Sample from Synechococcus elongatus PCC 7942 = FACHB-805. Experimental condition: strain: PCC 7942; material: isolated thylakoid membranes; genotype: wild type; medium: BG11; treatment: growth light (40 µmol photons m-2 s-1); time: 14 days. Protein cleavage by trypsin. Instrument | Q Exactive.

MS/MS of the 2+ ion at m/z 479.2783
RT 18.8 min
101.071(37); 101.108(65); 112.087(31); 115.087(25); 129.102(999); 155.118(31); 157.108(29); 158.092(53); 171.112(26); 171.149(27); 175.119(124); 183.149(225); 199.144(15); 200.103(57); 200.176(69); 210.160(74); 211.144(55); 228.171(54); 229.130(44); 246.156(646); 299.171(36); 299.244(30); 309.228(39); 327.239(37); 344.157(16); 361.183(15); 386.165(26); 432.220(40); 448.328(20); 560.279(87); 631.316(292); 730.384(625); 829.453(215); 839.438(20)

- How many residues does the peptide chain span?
  The peptide has 9 residues.

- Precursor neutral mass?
  The neutral mass is 956.542 Da, from (m/z − 1.00728) × 2.

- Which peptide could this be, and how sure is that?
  {"KVVAQADAR": 0.99}

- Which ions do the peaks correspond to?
  175.12 (y1+), 246.16 (y2+), 361.18 (y3+), 432.22 (y4+), 560.28 (y5+), 631.32 (y6+), 730.38 (y7+), 829.45 (y8+), 228.17 (b2+), 327.24 (b3+), 157.11 (y1-H2O+), 158.09 (y1-NH3+), 229.13 (y2-NH3+), 344.16 (y3-NH3+), 210.16 (b2-H2O+), 211.14 (b2-NH3+), 309.23 (b3-H2O+), 101.11 (a1+), 200.18 (a2+), 299.24 (a3+), 171.11 (internal VA), 171.15 (internal VV-CO), 199.14 (internal VV), 200.10 (internal AQ), 299.17 (internal VAQ), 386.17 (internal AQAD), 101.07 (imm. Q), 112.09 (imm. R-NH3)

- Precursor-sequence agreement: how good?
  The calculated m/z comes out at 479.2774, for an error of +1.8 ppm.